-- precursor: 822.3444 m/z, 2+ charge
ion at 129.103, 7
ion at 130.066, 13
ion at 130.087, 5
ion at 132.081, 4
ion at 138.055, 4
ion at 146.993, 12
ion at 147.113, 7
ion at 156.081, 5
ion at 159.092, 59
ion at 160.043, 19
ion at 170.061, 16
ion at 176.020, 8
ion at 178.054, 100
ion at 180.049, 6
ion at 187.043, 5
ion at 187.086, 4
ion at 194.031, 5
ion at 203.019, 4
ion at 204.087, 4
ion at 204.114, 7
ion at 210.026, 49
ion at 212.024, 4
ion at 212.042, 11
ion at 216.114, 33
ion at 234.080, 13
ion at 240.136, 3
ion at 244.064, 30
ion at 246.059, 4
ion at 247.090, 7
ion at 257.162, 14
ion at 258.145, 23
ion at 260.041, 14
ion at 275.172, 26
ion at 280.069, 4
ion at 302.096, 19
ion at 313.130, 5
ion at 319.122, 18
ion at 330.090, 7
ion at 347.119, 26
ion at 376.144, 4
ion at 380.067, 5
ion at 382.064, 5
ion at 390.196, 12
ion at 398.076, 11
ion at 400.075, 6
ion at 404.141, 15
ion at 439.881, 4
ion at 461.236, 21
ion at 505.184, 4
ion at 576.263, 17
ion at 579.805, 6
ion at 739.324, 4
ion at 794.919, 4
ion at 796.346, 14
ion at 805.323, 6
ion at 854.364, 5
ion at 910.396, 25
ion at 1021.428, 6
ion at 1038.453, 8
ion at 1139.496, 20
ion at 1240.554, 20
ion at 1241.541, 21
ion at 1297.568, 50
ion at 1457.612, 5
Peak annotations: 129.103 y1-H2O, 130.087 y1-NH3, 147.113 y1, 159.092 Imm-W, 257.162 y2-H2O, 258.145 y2-NH3, 275.172 y2, 319.122 a2, 347.119 b2, 376.144 a3, 390.196 y3, 404.141 b3, 461.236 y4, 505.184 b4, 796.346 y6, 910.396 y7, 1021.428 y8-NH3, 1038.453 y8, 1139.496 y9, 1240.554 y10, 1297.568 y11, 1457.612 y12
Match: WC[Carbamidomethyl]GTTQNYD[Carbamidomethyl]ADQK
ID confidence: 0.30
Next best: anything else (confidence 0.70)

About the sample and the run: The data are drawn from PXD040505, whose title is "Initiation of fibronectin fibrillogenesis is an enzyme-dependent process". Biological source: Homo sapiens. Proteins were proteolysed with trypsin. Fragmented by HCD.